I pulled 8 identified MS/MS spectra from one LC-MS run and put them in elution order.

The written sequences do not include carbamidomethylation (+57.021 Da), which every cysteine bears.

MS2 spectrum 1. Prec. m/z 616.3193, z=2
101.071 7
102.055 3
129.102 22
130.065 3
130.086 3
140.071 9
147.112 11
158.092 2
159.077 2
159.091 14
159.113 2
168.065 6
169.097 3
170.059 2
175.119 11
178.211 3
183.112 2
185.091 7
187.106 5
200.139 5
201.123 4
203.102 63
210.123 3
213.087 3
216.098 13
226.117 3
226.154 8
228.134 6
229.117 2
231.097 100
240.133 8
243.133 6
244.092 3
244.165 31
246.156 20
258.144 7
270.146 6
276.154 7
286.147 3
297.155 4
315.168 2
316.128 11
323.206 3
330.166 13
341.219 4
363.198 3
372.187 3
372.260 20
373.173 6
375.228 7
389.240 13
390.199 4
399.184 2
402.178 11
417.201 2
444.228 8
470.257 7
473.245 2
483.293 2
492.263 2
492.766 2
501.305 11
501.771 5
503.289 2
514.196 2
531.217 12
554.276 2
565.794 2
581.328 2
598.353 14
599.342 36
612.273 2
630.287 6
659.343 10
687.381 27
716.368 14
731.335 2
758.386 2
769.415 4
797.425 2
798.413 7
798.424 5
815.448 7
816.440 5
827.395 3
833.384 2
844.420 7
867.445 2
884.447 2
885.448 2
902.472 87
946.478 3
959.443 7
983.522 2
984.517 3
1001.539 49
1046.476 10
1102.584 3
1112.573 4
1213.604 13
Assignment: TEVSQWEKPK - 99%
Formula: C55H86N14O18; Precursor error: -0.3 ppm; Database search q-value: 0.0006; Order not fixed by the main ion series: none
Peak annotations: 147.11 y(1), 244.17 y(2), 372.26 y(3), 501.31 y(4), 687.38 y(5), 902.47 y(7), 1001.54 y(8), 565.79 y(9)^2+, 231.10 b(2), 330.17 b(3), 417.20 b(4), 731.34 b(6), 129.10 y(1)-H2O, 130.09 y(1)-NH3, 226.15 y(2)-H2O, 483.29 y(4)-H2O, 797.43 y(6)-H2O, 798.41 y(6)-NH3, 885.45 y(7)-NH3, 983.52 y(8)-H2O, 984.52 y(8)-NH3, 492.26 y(8)-H2O^2+, 1112.57 y(9)-H2O, 213.09 b(2)-H2O, 399.18 b(4)-H2O, 203.10 a(2), 159.11 VS-CO internal, 169.10 VS-H2O internal, 187.11 VS internal, 201.12 EV-CO internal, 216.10 SQ internal, 229.12 EV internal, 240.13 EK-H2O internal, 258.14 EK internal, 297.16 VSQ-H2O internal, 315.17 VSQ internal, 316.13 WE internal, 402.18 SQW internal, 531.22 SQWE internal, 101.07 imm(Q), 102.06 imm(E), 159.09 imm(W), 492.77 y(8)-H2O^2+ isotope

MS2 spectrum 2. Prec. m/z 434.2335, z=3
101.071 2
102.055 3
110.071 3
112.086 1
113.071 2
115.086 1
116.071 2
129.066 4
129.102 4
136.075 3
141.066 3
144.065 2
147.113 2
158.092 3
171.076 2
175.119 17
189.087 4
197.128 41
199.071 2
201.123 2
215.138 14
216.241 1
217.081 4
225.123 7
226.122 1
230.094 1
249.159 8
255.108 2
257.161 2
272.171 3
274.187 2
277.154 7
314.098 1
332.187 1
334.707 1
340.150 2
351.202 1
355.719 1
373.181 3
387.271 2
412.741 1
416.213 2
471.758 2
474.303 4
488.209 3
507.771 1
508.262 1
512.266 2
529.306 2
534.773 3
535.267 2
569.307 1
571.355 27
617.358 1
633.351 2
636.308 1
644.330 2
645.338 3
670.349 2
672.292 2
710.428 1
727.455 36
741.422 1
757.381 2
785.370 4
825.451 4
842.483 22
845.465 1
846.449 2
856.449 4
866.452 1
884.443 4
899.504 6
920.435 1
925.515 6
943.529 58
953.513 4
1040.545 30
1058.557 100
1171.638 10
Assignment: ELDTDRPSLVR - 99%
Formula: C54H93N17O20; Precursor error: +0.3 ppm; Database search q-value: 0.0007; Order not fixed by the main ion series: none
Peak annotations: 175.12 y(1), 274.19 y(2), 387.27 y(3), 474.30 y(4), 571.36 y(5), 727.46 y(6), 842.48 y(7), 943.53 y(8), 1058.56 y(9), 1171.64 y(10), 158.09 y(1)-NH3, 257.16 y(2)-NH3, 710.43 y(6)-NH3, 355.72 y(6)-NH3^2+, 825.45 y(7)-NH3, 412.74 y(7)-H2O^2+, 925.52 y(8)-H2O, 1040.55 y(9)-H2O, 225.12 b(2)-H2O, 340.15 b(3)-H2O, 102.06 a(1), 215.14 a(2), 189.09 DT-CO internal, 199.07 DT-H2O internal, 201.12 SL internal, 217.08 DT internal, 373.18 TDR internal, 488.21 DTDR internal, 112.09 imm(R-NH3)

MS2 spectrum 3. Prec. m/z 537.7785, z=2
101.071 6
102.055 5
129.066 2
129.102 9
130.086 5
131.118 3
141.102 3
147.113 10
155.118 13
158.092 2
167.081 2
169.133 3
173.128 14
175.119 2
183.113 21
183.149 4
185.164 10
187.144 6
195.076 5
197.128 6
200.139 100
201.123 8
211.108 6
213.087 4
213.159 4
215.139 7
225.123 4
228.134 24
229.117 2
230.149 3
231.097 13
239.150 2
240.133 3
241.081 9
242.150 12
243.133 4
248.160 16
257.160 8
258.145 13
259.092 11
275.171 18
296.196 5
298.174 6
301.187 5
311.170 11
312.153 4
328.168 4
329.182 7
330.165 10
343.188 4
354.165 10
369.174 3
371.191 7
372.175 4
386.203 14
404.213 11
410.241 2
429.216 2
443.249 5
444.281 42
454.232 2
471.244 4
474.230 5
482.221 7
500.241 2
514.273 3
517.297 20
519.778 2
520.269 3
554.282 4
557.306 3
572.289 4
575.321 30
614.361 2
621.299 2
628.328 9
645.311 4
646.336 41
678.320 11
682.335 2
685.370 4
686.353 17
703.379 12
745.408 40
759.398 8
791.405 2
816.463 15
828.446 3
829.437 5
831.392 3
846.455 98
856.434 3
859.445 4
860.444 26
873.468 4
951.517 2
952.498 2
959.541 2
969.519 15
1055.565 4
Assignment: EELQMPVTK - 99%
Formula: C46H79N11O16S; Precursor error: -0.2 ppm; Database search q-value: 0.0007; Order not fixed by the main ion series: P6-V7
Peak annotations: 147.11 y(1), 248.16 y(2), 444.28 y(4), 575.32 y(5), 703.38 y(6), 816.46 y(7), 259.09 b(2), 372.18 b(3), 129.10 y(1)-H2O, 130.09 y(1)-NH3, 230.15 y(2)-H2O, 557.31 y(5)-H2O, 685.37 y(6)-H2O, 686.35 y(6)-NH3, 343.19 y(6)-H2O^2+, 241.08 b(2)-H2O, 354.17 b(3)-H2O, 482.22 b(4)-H2O, 102.06 a(1), 231.10 a(2), 298.17 PVT internal, 328.17 MPV internal, 371.19 ELQ internal, 429.22 MPVT internal, 101.07 imm(Q)

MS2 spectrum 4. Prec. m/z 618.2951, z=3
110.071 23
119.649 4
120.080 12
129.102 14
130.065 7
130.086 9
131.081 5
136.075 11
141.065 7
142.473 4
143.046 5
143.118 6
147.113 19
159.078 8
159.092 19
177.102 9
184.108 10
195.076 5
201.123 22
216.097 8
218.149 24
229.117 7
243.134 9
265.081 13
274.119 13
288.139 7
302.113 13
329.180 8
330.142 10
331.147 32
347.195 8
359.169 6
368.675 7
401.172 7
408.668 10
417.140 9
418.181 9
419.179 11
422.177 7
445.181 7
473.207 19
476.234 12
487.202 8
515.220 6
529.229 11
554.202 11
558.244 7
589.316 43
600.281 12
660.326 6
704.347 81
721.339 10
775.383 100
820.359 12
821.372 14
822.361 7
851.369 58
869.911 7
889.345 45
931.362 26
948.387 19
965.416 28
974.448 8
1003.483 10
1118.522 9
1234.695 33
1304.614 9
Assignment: NPSIHWDDIADLEEAK - 99%
Formula: C81H121N21O29; Precursor error: -0.2 ppm; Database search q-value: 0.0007; Order not fixed by the main ion series: P2-I4
Peak annotations: 147.11 y(1), 218.15 y(2), 347.20 y(3), 476.23 y(4), 589.32 y(5), 704.35 y(6), 775.38 y(7), 1003.48 y(9), 1118.52 y(10), 1304.61 y(11), 721.34 y(12)^2+, 869.91 y(15)^2+, 965.42 b(8), 129.10 y(1)-H2O, 130.09 y(1)-NH3, 201.12 y(2)-NH3, 329.18 y(3)-H2O, 195.08 b(2)-NH3, 948.39 b(8)-NH3, 184.11 a(2), 229.12 DI internal, 243.13 LE internal, 274.12 WD-CO internal, 302.11 WD internal, 417.14 WDD internal, 487.20 DLEE internal, 554.20 HWDD internal, 110.07 imm(H), 159.09 imm(W)

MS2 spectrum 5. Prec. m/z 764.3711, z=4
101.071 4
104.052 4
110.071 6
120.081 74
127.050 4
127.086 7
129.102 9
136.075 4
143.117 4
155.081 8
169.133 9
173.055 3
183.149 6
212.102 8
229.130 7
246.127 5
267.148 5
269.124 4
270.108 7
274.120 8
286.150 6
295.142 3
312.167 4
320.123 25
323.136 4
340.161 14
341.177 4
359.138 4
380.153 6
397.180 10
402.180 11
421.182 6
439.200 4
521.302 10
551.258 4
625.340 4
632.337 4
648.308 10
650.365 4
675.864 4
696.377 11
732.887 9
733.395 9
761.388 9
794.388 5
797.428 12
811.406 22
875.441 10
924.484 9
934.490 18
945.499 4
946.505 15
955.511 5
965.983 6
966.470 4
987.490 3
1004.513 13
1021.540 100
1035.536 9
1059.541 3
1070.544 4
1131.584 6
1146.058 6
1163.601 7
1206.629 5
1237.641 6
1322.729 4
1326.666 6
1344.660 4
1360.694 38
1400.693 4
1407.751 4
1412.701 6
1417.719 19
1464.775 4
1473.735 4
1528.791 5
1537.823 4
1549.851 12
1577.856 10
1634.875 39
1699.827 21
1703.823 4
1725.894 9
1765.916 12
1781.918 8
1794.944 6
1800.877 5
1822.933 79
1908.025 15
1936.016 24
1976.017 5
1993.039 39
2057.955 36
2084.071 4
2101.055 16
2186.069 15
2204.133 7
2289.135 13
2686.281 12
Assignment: DGPVCLQVKPCTPEFYQTHFQLAYR - 99%
Formula: C138H204N36O39S2; Precursor error: +0.8 ppm; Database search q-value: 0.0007; Order not fixed by the main ion series: D1-G2, C5-V8, P10-C11, P13-E14, Q21-R25
Peak annotations: 650.37 y(5), 797.43 y(6), 934.49 y(7), 312.17 y(7)^3+, 1035.54 y(8), 1163.60 y(9), 1326.67 y(10), 1473.74 y(11), 1699.83 y(13), 1800.88 y(14), 2057.96 y(16), 2186.07 y(17), 2686.28 y(21), 173.06 b(2), 270.11 b(3), 359.14 PCT internal, 402.18 CLQ internal, 439.20 FYQ internal, 101.07 imm(Q), 110.07 imm(H), 120.08 imm(F), 136.08 imm(Y)
Further peaks fit a co-eluting peptide: GDFFPPERPQQLPHGLGGIGMGLGPGGQPIDANHLNK, 5+, precursor 764.59. Ions: 320.12 b(3), 625.34 y(5), 696.38 y(6), 811.41 y(7), 924.48 y(8), 1021.54 y(9), 1206.63 y(11), 1360.69 y(13), 1412.70 b(12), 1417.72 y(14), 1703.82 b(15), 2101.06 b(20), 2289.14 b(22)

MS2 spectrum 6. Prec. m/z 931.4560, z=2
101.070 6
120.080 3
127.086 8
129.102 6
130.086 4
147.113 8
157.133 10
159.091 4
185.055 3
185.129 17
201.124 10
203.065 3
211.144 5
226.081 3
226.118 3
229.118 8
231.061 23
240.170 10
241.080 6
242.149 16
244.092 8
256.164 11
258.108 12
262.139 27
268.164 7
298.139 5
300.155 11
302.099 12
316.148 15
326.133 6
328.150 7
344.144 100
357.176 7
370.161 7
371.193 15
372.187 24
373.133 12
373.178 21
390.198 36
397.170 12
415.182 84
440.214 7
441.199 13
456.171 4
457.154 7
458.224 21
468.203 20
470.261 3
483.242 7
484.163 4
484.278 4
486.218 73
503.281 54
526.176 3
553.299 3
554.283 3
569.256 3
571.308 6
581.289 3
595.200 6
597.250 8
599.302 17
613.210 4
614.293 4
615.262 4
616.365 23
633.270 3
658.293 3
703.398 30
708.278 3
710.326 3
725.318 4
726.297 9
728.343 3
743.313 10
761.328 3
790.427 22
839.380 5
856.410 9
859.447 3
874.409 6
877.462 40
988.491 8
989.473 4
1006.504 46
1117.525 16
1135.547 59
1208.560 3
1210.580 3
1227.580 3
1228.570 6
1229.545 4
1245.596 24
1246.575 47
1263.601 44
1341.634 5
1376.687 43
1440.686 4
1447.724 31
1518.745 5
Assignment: DDLAALQEESSSLLQDK - 99%
Formula: C77H128N20O33; Precursor error: +1.2 ppm; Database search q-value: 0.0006; Order not fixed by the main ion series: none
Peak annotations: 147.11 y(1), 262.14 y(2), 390.20 y(3), 503.28 y(4), 616.37 y(5), 703.40 y(6), 790.43 y(7), 877.46 y(8), 1006.50 y(9), 1135.55 y(10), 1263.60 y(11), 1376.69 y(12), 1447.72 y(13), 231.06 b(2), 344.14 b(3), 415.18 b(4), 486.22 b(5), 599.30 b(6), 856.41 b(8), 129.10 y(1)-H2O, 130.09 y(1)-NH3, 372.19 y(3)-H2O, 859.45 y(8)-H2O, 988.49 y(9)-H2O, 989.47 y(9)-NH3, 1117.53 y(10)-H2O, 1245.60 y(11)-H2O, 1246.58 y(11)-NH3, 326.13 b(3)-H2O, 397.17 b(4)-H2O, 468.20 b(5)-H2O, 581.29 b(6)-H2O, 839.38 b(8)-NH3, 203.07 a(2), 316.15 a(3), 458.22 a(5), 571.31 a(6), 157.13 LA-CO internal, 185.13 LA internal, 201.12 SL internal, 229.12 DL internal, 242.15 LQ internal, 244.09 QD internal, 256.16 LAA internal, 258.11 QE internal, 300.16 DLA internal, 357.18 LQD internal, 371.19 LQE internal, 470.26 LLQD internal, 101.07 imm(Q)

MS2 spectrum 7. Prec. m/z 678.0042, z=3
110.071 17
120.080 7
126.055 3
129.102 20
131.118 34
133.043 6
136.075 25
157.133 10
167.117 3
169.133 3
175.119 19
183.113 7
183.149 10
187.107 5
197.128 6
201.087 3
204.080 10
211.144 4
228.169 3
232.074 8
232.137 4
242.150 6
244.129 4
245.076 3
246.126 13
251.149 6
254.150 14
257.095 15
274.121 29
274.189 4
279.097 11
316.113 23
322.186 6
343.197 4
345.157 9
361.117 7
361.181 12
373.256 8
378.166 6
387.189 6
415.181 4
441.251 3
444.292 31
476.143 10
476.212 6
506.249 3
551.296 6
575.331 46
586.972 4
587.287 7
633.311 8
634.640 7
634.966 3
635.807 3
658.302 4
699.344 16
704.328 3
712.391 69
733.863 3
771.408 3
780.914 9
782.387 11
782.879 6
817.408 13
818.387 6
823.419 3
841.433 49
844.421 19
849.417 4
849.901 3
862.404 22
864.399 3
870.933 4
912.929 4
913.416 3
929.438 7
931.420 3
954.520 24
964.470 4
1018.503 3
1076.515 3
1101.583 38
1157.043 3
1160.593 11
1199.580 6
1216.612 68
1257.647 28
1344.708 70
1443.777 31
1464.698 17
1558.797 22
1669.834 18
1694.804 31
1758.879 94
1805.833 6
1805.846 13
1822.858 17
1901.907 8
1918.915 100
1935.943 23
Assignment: LCAEDVKDFLEHMAVVR - 99%
Formula: C88H142N24O27S2; Precursor error: -0.5 ppm; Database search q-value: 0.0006; Order not fixed by the main ion series: none
Peak annotations: 175.12 y(1), 274.19 y(2), 373.26 y(3), 444.29 y(4), 575.33 y(5), 712.39 y(6), 841.43 y(7), 954.52 y(8), 1101.58 y(9), 551.30 y(9)^2+, 1216.61 y(10), 1344.71 y(11), 1443.78 y(12), 1558.80 y(13), 844.42 y(14)^2+, 1758.88 y(15), 1918.92 y(16), 274.12 b(2), 345.16 b(3), 931.42 b(8), 929.44 b(16)^2+, 823.42 y(7)-H2O, 1199.58 y(10)-NH3, 1669.83 y(14)-H2O, 870.93 y(15)-H2O^2+, 913.42 b(8)-H2O, 587.29 b(10)-H2O^2+, 246.13 a(2), 201.09 AE internal, 204.08 CA-CO internal, 228.17 VK internal, 232.07 CA internal, 244.13 KD internal, 245.08 ED internal, 316.11 AED internal, 343.20 DVK internal, 361.12 CAE internal, 415.18 AEDV internal, 476.14 CAED internal, 110.07 imm(H), 120.08 imm(F), 133.04 imm(C(cam))

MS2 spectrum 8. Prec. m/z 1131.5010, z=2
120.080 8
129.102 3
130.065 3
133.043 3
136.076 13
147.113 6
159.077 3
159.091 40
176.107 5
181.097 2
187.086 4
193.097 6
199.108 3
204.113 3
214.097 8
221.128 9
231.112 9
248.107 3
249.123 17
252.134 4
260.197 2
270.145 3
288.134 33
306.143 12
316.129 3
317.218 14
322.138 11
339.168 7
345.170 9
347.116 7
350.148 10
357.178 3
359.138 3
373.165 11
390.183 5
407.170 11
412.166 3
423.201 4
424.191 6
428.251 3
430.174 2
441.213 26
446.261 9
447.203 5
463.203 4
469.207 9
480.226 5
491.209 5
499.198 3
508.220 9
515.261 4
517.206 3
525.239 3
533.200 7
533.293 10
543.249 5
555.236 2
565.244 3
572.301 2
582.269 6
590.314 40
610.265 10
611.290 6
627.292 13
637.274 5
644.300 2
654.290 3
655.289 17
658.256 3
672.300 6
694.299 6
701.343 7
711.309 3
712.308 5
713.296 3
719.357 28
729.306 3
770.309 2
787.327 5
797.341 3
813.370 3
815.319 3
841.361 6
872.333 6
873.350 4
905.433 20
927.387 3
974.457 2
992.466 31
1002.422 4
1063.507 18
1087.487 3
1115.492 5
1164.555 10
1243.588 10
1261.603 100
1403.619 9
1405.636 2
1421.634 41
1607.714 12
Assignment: FTGYWWCPTASWEGSEGLK - 99%
Formula: C106H140N24O30S; Precursor error: -0.6 ppm; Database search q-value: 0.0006; Order not fixed by the main ion series: F1-T2
Peak annotations: 147.11 y(1), 260.20 y(2), 317.22 y(3), 446.26 y(4), 533.29 y(5), 590.31 y(6), 719.36 y(7), 905.43 y(8), 992.47 y(9), 1063.51 y(10), 1164.56 y(11), 1261.60 y(12), 1421.63 y(13), 1607.71 y(14), 249.12 b(2), 306.14 b(3), 469.21 b(4), 655.29 b(5), 841.36 b(6), 129.10 y(1)-H2O, 428.25 y(4)-H2O, 572.30 y(6)-H2O, 701.34 y(7)-H2O, 974.46 y(9)-H2O, 1243.59 y(12)-H2O, 1403.62 y(13)-H2O, 231.11 b(2)-H2O, 288.13 b(3)-H2O, 637.27 b(5)-H2O, 221.13 a(2), 441.21 a(4), 627.29 a(5), 813.37 a(6), 159.08 TG internal, 181.10 PT-H2O internal, 199.11 PT internal, 252.13 PTA-H2O internal, 270.15 PTA internal, 316.13 WE internal, 322.14 TGY internal, 345.17 WW-CO internal, 347.12 WC internal, 350.15 YW internal, 357.18 PTAS internal, 359.14 CPT internal, 373.17 WW internal, 407.17 GYW internal, 430.17 CPTA internal, 508.22 TGYW internal, 672.30 PTASWE internal, 120.08 imm(F), 133.04 imm(C(cam)), 136.08 imm(Y), 159.09 imm(W)

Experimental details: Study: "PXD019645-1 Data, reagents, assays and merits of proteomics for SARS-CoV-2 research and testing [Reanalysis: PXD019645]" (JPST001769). The data also served to build spectral libraries for DIA and PRM assays of SARS-CoV-2 proteins. The proteins underwent trypsin digestion. Data acquired on Orbitrap Fusion Lumos.